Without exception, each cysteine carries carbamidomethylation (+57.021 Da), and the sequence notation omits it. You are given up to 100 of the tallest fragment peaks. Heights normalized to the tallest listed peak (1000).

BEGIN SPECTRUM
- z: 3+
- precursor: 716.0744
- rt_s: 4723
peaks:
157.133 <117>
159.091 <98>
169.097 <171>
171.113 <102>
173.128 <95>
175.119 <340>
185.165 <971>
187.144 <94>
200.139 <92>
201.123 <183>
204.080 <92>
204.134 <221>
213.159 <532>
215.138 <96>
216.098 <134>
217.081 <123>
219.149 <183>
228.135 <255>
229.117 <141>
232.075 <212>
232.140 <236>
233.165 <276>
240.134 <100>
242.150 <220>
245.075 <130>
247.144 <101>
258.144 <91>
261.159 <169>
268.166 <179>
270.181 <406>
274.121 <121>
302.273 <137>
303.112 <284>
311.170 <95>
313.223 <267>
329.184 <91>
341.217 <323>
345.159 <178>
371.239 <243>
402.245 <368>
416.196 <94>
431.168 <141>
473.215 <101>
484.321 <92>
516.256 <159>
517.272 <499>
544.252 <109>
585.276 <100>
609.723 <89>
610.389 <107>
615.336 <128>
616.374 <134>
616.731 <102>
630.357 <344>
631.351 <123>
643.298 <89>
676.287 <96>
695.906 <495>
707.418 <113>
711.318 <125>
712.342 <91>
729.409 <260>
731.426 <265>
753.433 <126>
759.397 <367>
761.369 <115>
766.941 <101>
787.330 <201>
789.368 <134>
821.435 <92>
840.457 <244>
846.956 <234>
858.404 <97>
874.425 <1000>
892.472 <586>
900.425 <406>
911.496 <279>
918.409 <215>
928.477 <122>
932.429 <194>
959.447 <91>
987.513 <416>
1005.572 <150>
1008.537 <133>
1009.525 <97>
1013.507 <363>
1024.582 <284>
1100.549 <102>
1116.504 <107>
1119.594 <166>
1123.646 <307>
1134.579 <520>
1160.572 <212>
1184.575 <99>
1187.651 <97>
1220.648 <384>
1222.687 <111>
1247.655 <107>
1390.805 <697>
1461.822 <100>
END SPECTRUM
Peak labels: 204.134 = y2 | 616.374 = y6 | 753.433 = y7 | 840.457 = y8 | 911.496 = y9 | 1024.582 = y10 | 1123.646 = y11 | 1390.805 = y14 | 695.906 = y14²⁺ | 731.426 = y15²⁺ | 766.941 = y16²⁺ | 846.956 = y17²⁺ | 213.159 = b2 | 270.181 = b3 | 341.217 = b4 | 185.165 = a2 | 313.223 = a4 | 228.135 = int VGA | 240.134 = int AAP | 242.150 = int GAI | 268.166 = int PAV | 303.112 = int CAA | 311.170 = int AAPA | 345.159 = int AIC | 416.196 = int AICA
First choice: IVGAICAAPAVVLASHGLLEGK - confident
Modified residues: only the fixed ones; Formula: C96H164N26O27S; Calculated monoisotopic mass: 2145.1980 Da; Mass error: +1.6 ppm; Precursor neutral mass: 2145.201 Da; Residues whose order the peaks leave open: I1-V2, P9-V11, G17-E20, G21-K22
Apparently also in the isolation window: AKENSPCIIFIDEIDAVGR, 3+, precursor 716.37. Ions: 175.119 = y1 | 200.139 = b2 | 232.140 = y2 | 329.184 = b3 | 402.245 = y4 | 517.272 = y5 | 630.357 = y6 | 759.397 = y7 | 874.425 = y8 | 900.425 = b8 | 987.513 = y9 | 1013.507 = b9 | 1134.579 = y10 | 1160.572 = b10 | 1247.655 = y11

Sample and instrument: Species: Ectocarpus siliculosus. Recorded for this sample: strain: Ec32; material: histones from isolated nuclei; extract: acid-extracted histones, SDS-PAGE gel band, protease digest. Digestion enzyme: trypsin. Fragmentation was carried out by HCD, with Q Exactive HF-X as the instrument.